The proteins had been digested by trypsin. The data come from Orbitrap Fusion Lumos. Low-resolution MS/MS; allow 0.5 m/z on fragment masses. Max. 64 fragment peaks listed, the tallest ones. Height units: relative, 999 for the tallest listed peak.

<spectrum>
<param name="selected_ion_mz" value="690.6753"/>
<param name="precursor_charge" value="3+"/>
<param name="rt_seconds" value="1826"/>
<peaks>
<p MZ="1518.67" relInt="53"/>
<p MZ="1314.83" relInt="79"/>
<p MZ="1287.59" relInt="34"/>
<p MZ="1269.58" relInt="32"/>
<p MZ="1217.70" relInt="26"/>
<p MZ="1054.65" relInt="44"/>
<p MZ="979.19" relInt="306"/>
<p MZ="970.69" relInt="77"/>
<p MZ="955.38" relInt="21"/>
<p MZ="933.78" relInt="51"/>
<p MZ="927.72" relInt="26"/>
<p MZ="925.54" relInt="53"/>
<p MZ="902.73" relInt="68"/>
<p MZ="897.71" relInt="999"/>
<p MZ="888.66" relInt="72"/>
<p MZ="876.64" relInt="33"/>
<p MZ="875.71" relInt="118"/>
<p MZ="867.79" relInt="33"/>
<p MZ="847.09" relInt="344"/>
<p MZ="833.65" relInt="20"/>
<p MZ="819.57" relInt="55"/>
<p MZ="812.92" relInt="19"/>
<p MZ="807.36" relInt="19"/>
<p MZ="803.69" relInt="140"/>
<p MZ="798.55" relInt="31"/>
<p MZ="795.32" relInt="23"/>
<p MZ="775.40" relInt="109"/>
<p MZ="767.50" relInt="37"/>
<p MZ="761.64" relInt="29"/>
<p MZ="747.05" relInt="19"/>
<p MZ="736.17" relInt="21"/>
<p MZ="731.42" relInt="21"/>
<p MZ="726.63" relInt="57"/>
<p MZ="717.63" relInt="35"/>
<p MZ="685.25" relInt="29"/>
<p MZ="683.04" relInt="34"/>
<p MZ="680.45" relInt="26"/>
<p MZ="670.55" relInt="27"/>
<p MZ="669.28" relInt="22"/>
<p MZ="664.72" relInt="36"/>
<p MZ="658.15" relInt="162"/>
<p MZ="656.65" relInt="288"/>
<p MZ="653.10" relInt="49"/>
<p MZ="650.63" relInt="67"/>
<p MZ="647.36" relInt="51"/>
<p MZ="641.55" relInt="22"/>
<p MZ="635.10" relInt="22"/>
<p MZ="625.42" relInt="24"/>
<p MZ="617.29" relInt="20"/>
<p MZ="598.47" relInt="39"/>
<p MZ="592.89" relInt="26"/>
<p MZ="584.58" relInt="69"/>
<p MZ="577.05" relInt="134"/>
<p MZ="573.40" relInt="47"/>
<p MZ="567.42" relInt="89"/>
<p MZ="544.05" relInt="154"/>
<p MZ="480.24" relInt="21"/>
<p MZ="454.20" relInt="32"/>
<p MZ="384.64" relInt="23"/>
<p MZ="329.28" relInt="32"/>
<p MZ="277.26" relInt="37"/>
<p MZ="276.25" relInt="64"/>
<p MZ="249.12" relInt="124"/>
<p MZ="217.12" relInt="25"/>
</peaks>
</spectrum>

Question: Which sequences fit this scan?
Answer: IYTSGSFLDEREVPAETR, firm

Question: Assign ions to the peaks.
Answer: y16^2 = 897.71, y15^2 = 847.09, y17^2 = 979.19, y11^2 = 658.15, y9^2 = 544.05, y14^2 = 803.69, a2 = 249.12, y11 = 1314.83, y2 = 276.25, y5 = 573.40, b11 = 1269.58, y12^2 = 731.42